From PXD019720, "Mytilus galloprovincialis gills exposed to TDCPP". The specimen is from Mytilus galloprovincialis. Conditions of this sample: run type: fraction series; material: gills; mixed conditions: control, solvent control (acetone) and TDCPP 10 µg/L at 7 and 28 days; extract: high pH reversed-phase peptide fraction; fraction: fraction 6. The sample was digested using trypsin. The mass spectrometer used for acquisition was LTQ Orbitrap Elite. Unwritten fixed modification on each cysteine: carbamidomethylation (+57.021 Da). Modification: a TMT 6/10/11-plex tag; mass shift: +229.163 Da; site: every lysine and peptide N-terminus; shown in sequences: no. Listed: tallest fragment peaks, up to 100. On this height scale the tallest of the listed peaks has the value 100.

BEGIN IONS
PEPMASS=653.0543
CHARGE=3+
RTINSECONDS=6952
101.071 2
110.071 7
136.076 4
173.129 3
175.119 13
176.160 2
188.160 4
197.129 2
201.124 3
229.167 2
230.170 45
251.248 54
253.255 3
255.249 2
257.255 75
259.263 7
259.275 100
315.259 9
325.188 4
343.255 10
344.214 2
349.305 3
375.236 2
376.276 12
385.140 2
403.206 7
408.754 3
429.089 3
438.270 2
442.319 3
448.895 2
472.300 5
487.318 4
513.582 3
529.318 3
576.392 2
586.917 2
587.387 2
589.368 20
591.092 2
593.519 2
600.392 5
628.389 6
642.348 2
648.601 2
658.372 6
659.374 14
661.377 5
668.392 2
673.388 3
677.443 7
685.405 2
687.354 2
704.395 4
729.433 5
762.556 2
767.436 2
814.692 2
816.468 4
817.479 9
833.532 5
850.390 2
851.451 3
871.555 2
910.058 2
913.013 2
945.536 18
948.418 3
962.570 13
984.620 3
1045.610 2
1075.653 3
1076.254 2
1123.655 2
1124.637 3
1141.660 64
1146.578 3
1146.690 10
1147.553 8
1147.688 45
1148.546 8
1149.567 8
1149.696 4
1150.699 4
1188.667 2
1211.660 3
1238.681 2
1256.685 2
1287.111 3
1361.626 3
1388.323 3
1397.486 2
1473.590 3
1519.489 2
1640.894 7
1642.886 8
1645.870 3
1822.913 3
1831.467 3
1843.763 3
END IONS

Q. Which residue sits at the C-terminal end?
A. Arginine, R.

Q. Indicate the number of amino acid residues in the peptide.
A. 13 residues long.

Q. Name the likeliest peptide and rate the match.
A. NKDPVQLDTLSIR (firm, 99%)

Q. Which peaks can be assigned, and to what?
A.
ion	m/z
y1	175.12
y3	375.24
y5	589.37
y6	704.40
y7	817.48
y8	945.54
y10	1141.66
y11	1256.69
b1	344.21
b3²⁺	408.75
y10-NH3	1124.64
y11-H2O	1238.68
b6-NH3	1123.66
immonium Q	101.07
intact tag	230.17

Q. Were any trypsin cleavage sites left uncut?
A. 1 found, after K2.

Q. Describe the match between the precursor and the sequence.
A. Against the calculated m/z of 653.0543, the error is +0.1 ppm.